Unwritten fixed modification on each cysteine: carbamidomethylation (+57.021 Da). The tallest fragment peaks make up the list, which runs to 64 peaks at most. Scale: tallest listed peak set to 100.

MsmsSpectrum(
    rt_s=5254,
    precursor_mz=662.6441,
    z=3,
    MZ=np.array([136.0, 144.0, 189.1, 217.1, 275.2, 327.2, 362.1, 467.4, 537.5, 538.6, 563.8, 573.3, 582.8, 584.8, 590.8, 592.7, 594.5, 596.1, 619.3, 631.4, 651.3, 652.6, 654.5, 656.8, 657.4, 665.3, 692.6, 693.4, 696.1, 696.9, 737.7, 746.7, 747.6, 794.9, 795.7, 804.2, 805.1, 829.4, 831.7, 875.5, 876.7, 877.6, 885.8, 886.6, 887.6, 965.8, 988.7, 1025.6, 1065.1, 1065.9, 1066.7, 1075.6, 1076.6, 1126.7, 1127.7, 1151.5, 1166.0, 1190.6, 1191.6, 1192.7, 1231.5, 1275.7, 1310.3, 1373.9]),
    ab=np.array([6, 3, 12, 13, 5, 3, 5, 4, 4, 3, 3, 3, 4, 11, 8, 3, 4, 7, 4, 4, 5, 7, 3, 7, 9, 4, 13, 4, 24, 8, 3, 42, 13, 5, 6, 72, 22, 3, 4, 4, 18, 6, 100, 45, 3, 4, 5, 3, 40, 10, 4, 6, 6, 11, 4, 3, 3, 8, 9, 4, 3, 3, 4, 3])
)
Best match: DTYDTSIDSLEENLDKK
Probability correct: 0.99
Mods: none
Monoisotopic mass: 1984.9113 Da
Error: -0.4 ppm
Explained intensity: 53%
Backbone bonds with an ion: 10 of 16
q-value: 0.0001
Species: Homo sapiens
Neutral mass: 1984.910 Da
Residues the ladder does not order: D1-T2, E11-D15
Explained peaks: [(136.0, "imm. Y"), (189.1, "a2"), (217.1, "b2"), (275.2, "y2"), (362.1, "b3-H2O"), (584.8, "y15-H2O 3+"), (590.8, "y15 3+"), (652.6, "y11 2+"), (656.8, "precursor-H2O 3+"), (665.3, "b6-H2O"), (696.1, "y12 2+"), (746.7, "y13 2+"), (804.2, "y14 2+"), (875.5, "y7"), (876.7, "y15-H2O 2+"), (885.8, "y15 2+"), (988.7, "y8"), (1075.6, "y9"), (1190.6, "y10")]

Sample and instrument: The sample was obtained from Homo sapiens. Sample conditions: strain: HEK293 Flp-In T-REx; material: centrosome-nucleus complexes; extract: streptavidin pull-down (BioID). The peptides result from digestion with trypsin. Instrument: Orbitrap Fusion; fragmentation: CID. Fragment tolerance: 0.5 m/z.